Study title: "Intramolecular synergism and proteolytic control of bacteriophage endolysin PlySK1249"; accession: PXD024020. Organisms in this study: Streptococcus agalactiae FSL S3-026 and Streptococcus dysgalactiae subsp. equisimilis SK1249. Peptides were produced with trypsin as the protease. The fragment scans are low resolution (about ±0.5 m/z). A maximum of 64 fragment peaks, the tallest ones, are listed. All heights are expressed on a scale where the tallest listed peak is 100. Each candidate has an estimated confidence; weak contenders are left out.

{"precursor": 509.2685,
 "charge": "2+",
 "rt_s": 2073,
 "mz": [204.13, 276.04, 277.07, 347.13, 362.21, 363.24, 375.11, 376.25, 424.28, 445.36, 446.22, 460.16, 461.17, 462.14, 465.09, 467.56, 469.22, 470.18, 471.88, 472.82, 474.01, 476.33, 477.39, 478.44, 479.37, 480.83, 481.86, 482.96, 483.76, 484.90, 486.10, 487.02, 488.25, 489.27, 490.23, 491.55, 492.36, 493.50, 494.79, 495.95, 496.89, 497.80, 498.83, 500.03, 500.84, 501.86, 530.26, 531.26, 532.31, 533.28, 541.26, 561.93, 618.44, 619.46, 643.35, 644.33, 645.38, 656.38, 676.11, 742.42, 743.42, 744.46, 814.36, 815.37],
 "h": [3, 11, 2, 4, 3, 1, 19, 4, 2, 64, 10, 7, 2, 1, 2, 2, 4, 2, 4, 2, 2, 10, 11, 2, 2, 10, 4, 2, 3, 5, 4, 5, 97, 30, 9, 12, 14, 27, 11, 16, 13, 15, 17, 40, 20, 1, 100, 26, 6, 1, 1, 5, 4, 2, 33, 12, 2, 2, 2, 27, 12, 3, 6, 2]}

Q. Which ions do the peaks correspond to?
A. y2 204.13, y4 362.21, y6 530.26, y7 643.35, y8 742.42, y9²⁺ 445.36, y10²⁺ 480.83, b3 276.04, b4 375.11, b5 488.25, b7 656.38, b9 814.36, a4 347.13, precursor-H2O²⁺ 500.03, b4 13C 376.25, b5 13C 489.27, y6 13C 531.26, y7 13C 644.33, y8 13C 743.42, b9 13C 815.37

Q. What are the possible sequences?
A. GAM(ox)VLPAGTGK
Confidence in the match: 90%
Alternatives: -

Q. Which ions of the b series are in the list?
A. b3, b4, b5, b7 and b9.

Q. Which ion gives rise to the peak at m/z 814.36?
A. m/z 814.36 = b9; the first 9 residues (GAMVLPAGT), charge 1+.

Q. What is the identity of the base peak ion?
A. It is y6 at m/z 530.26: the last 6 residues (PAGTGK), charge 1+.

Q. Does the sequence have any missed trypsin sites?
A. Zero missed sites.